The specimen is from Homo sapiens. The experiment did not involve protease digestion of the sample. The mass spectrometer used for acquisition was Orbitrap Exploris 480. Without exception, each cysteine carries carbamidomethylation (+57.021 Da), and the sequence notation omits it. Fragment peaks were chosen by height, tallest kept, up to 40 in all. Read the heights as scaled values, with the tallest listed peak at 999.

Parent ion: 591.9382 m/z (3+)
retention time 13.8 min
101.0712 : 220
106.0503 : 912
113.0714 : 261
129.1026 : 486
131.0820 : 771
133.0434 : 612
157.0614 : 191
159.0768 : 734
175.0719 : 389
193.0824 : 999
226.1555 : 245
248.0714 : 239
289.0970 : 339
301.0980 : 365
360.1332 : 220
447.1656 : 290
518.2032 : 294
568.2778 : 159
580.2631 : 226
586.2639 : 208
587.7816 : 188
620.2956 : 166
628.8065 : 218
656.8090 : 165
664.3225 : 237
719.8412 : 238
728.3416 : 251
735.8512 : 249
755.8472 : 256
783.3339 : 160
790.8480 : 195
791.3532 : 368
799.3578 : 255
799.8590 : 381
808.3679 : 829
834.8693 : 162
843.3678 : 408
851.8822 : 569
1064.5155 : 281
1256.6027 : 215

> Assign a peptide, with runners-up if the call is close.
ASCQAPKTFKSCSQSS (0.99)

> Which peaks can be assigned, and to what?
193.0824: y2; 106.0503: y1; 808.3679: y14(2+); 131.0820: a2; 159.0768: b2; 133.0434: Imm-C(cam); 851.8822: y15(2+); 843.3678: y15-17(2+); 175.0719: y2-18; 799.8590: y14-17(2+); 791.3532: b14(2+); 301.0980: b3-18; 289.0970: int. CQ; 518.2032: b5; 447.1656: b4; 799.3578: y14-18(2+); 728.3416: y13(2+); 226.1555: int. PK; 248.0714: int. SC; 719.8412: y13-17(2+); 664.3225: y12(2+); 101.0712: Imm-Q; 360.1332: int. CQA; 628.8065: y11(2+); 1256.6027: y11; 586.2639: prec-17(3+); 620.2956: y11-17(2+); 834.8693: b15(2+); 783.3339: y7